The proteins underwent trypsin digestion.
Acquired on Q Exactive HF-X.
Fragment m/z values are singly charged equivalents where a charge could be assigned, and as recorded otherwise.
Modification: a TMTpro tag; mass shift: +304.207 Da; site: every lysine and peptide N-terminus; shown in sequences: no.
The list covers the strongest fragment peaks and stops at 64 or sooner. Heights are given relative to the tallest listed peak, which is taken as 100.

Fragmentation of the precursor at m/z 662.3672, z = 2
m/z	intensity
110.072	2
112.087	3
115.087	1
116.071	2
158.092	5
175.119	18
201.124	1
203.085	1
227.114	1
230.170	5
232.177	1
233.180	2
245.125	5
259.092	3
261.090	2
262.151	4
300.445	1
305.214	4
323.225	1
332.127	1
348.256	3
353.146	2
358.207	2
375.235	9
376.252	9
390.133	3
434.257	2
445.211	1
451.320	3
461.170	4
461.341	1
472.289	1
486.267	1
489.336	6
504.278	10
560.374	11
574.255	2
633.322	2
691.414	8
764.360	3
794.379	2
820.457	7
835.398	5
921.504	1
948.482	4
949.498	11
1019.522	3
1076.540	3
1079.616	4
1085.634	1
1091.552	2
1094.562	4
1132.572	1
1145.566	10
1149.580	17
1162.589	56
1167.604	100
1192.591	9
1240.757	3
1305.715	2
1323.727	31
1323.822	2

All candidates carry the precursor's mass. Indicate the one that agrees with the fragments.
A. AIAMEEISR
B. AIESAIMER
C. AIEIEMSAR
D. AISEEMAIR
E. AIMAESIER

Answer: A, AIAMEEISR. Counting the matched b and y ions gives 14 for A, 5 for B, 5 for C, 5 for D and 9 for E.

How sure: 99%
Explained peaks: 112.09 -> imm(R-NH3), 158.09 -> y1-NH3, 175.12 -> y1, 245.13 -> y2-NH3, 262.15 -> y2, 305.21 -> cleaved tag, 332.13 -> int AME, 348.26 -> a1, 358.21 -> y3-NH3, 375.24 -> y3, 376.25 -> b1, 390.13 -> int MEE, 445.21 -> int IAME, 461.17 -> int AMEE, 461.34 -> a2, 486.27 -> y4-H2O, 489.34 -> b2, 504.28 -> y4, 560.37 -> b3, 633.32 -> y5, 691.41 -> b4, 764.36 -> y6, 820.46 -> b5, 835.40 -> y7, 921.50 -> a6, 948.48 -> y8, 949.50 -> b6, 1323.73 -> precursor